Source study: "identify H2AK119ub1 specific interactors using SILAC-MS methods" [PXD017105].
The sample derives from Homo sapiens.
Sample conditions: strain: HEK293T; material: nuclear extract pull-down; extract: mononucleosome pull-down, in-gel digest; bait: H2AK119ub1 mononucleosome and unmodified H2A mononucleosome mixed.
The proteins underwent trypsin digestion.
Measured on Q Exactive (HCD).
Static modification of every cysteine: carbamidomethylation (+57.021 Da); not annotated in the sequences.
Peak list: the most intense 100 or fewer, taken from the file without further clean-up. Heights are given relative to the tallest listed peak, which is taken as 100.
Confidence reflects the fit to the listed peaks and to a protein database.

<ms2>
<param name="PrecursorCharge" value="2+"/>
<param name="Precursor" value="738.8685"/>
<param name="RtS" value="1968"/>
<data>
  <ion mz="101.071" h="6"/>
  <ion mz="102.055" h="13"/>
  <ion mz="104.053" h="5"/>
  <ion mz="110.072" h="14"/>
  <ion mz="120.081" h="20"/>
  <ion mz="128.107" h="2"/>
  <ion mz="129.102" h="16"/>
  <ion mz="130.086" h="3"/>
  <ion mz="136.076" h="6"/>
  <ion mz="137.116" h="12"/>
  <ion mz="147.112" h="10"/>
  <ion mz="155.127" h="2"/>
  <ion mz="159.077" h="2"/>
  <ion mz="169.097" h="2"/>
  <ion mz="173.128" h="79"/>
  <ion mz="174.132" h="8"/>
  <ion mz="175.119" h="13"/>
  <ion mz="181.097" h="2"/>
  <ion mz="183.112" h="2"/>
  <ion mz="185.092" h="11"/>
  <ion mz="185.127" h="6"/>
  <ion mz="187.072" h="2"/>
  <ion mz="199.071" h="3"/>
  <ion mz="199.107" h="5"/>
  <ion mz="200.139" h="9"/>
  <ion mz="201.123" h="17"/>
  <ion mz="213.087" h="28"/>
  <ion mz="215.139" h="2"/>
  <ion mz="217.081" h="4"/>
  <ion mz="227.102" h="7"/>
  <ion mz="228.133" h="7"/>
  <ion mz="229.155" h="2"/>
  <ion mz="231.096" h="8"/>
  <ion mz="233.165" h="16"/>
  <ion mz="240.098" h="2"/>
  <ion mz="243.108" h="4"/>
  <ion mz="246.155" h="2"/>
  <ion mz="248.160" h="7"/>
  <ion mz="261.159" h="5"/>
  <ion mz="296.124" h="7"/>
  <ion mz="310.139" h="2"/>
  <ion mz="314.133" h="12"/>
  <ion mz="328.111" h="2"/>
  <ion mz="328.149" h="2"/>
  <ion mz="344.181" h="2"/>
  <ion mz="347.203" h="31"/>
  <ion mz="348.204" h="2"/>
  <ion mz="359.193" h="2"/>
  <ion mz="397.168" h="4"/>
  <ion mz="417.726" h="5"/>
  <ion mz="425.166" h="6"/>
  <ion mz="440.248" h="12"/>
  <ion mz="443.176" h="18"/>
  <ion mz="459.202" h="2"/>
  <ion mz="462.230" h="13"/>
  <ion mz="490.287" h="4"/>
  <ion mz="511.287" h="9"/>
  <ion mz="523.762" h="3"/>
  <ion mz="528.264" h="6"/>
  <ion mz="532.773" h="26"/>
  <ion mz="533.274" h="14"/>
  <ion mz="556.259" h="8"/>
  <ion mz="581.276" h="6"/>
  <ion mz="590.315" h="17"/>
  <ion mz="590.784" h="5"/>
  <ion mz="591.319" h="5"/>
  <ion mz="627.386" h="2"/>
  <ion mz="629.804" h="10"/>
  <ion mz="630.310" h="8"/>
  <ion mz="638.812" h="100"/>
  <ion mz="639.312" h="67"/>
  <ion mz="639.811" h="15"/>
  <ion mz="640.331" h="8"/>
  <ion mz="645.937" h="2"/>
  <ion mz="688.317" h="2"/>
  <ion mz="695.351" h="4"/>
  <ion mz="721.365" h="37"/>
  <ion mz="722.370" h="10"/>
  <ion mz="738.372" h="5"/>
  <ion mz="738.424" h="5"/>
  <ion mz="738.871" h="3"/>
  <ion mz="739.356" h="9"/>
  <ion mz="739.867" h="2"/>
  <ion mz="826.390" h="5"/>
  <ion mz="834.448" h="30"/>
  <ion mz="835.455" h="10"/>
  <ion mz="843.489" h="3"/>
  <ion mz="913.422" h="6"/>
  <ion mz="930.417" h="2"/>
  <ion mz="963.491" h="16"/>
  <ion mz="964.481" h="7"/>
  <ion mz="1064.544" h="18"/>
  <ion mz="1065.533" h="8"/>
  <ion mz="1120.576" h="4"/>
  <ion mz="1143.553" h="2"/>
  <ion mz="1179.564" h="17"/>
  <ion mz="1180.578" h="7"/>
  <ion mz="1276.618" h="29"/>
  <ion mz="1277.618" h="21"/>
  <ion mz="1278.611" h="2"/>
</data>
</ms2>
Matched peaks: y1+ = 175.119; y2+ = 246.155; y3+ = 347.203; y4+ = 462.230; y6+ = 721.365; y7+ = 834.448; y7++ = 417.726; y8+ = 963.491; y9+ = 1064.544; y9++ = 532.773; y10+ = 1179.564; y11+ = 1276.618; y11++ = 638.812; y12++ = 695.351; b2+ = 201.123; y9-H2O++ = 523.762; y10-H2O++ = 581.276; y11-H2O++ = 629.804; b2-H2O+ = 183.112; a2+ = 173.128; precursor++ = 738.871; int(PD-CO) = 185.092; int(DT-H2O) = 199.071; int(PD) = 213.087; int(DT) = 217.081; int(TE) = 231.096; int(PDT-H2O) = 296.124; int(PDT) = 314.133; int(TEL) = 344.181; int(PDTE) = 443.176; int(PDTEL) = 556.259; Imm-E = 102.055; Imm-M = 104.053; a2+ iso1 = 174.132; y3+ iso1 = 348.204; y9++ iso1 = 533.274; y11-H2O++ iso1 = 630.310; y11++ iso1 = 639.312; y11++ iso2 = 639.811; y6+ iso1 = 722.370; y7+ iso1 = 835.455; y11+ iso1 = 1277.618; y11+ iso2 = 1278.611
Proposed peptide: SLPDTELMKDTAR
Est. probability: 99%
Chemical formula: C61H105N17O23S
Backbone bonds with an ion: 11 of 12
From protein: Proliferation marker protein Ki-67 (MKI67, P46013)
Organism: Homo sapiens
Neutral mass: 1475.722 Da
Residues whose order the peaks leave open: M8-K9